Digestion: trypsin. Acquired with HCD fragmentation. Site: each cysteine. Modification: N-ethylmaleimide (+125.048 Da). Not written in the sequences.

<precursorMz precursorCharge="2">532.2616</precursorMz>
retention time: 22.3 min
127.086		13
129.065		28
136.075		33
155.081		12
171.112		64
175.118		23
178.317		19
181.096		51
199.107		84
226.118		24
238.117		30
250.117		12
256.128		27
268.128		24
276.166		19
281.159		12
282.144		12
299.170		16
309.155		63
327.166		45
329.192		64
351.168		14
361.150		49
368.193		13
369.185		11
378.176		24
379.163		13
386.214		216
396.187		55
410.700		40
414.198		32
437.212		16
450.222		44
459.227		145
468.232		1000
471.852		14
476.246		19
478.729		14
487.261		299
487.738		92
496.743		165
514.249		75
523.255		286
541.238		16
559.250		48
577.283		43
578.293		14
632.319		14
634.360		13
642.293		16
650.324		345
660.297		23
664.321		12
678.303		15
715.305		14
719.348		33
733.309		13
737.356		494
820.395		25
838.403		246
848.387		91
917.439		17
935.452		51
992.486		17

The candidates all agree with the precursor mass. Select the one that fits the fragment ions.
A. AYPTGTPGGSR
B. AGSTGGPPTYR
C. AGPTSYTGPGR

C (AGPTSYTGPGR). Matched ions (b and y): 3 for A, 6 for B and 17 for C.

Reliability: confident, 99%
Interpreted peaks: int(GP-CO) at 127.09 | b2 at 129.07 | imm(Y) at 136.08 | int(GP) at 155.08 | int(PT-CO) at 171.11 | y1 at 175.12 | int(PT-H2O) at 181.10 | int(PT) at 199.11 | b3 at 226.12 | int(GPT-H2O) at 238.12 | int(GPT) at 256.13 | a4 at 299.17 | b4-H2O at 309.16 | b4 at 327.17 | y3 at 329.19 | y7^2 at 369.19 | y4 at 386.21 | b5-H2O at 396.19 | y8-H2O^2 at 410.70 | b5 at 414.20 | y9-H2O^2 at 459.23 | y9^2 at 468.23 | y5 at 487.26 | y10-H2O^2 at 487.74 | y10^2 at 496.74 | prec-H2O^2 at 523.26 | b6-H2O at 559.25 | y6-H2O at 632.32 | y6 at 650.32 | b7-H2O at 660.30 | b7 at 678.30 | y7-H2O at 719.35 | y7 at 737.36 | y8-H2O at 820.40 | y8 at 838.40 | y9-H2O at 917.44 | y9 at 935.45 | y10 at 992.49